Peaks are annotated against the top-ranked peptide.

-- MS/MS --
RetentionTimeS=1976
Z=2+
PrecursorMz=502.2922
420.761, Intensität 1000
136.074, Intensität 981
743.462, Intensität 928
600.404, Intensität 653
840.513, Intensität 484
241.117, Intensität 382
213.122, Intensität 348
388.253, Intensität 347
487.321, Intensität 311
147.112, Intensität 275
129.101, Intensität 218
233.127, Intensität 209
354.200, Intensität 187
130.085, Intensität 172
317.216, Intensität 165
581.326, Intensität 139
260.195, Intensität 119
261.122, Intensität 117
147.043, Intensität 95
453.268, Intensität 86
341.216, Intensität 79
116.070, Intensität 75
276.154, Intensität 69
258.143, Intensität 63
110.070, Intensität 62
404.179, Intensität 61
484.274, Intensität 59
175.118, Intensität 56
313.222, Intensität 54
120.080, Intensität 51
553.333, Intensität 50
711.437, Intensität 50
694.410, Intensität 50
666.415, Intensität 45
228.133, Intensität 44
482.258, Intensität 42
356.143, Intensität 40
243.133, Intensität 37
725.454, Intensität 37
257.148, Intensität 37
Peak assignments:
147.11 → y(1) +K
260.20 → y(2) +I
317.22 → y(3) +G
388.25 → y(4) +A
487.32 → y(5) +V
600.40 → y(6) +L
743.46 → y(7) +E[Methyl]
840.51 → y(8) +P
420.76 → y(8)(2+)
261.12 → b(2) +YP
404.18 → b(3) +E[Methyl]
129.10 → y(1)-H2O
130.09 → y(1)-NH3
725.45 → y(7)-H2O
233.13 → a(2)
213.12 → internal PE[Methyl]-CO
228.13 → internal VAG
241.12 → internal PE[Methyl]
257.15 → internal E[Methyl]L
341.22 → internal LVAG
354.20 → internal PE[Methyl]L
453.27 → internal PE[Methyl]LV
581.33 → internal PE[Methyl]LVAG
136.07 → imm Y
Ranking:
  YPE[Methyl]LVAGIK 0.90
PTMs: methylation on E3
Elemental formula: C48H78N10O13
Precursor error: -5.1 ppm
Backbone bonds with an ion: 8 of 8
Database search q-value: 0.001
Source protein: Adenosylhomocysteinase (ahcY, A5FJK3)
Location: 149-157
Measured neutral mass: 1002.570 Da

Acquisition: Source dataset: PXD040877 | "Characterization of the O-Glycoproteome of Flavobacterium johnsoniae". The specimen is from Flavobacterium johnsoniae UW101. Sample details: strain: UW101; material: soluble fraction; extract: SDS-PAGE gel bands, trypsin digest. Digestion was done with trypsin. The mass spectrometer used for acquisition was Orbitrap Fusion Lumos.